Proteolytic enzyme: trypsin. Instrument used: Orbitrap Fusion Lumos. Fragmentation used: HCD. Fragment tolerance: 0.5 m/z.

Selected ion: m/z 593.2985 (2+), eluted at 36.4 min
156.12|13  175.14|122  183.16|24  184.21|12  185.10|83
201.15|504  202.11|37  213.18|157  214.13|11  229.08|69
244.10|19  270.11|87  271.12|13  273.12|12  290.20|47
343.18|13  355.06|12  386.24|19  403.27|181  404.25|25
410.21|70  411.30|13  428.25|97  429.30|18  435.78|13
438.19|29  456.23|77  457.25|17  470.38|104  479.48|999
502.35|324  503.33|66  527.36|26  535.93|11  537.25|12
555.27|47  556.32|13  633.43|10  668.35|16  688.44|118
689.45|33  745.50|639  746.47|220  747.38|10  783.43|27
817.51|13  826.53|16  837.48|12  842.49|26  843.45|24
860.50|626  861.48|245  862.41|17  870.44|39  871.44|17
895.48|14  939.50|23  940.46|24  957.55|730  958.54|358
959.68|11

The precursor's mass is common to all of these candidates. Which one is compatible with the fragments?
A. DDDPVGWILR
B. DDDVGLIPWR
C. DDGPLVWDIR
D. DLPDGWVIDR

D
How many b and y ions match? 2 for A, 4 for B, 5 for C and 12 for D.

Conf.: 99%
What each peak is: 175.14: y1, 201.15: a2, 229.08: b2, 290.20: y2, 403.27: y3, 404.25: y3 isotope, 479.48: y8^2, 502.35: y4, 503.33: y4 isotope, 688.44: y5, 689.45: y5 isotope, 745.50: y6, 746.47: y6 isotope, 783.43: b7, 842.49: y7-18, 860.50: y7, 861.48: y7 isotope, 939.50: y8-18, 940.46: y8-17, 957.55: y8, 958.54: y8 isotope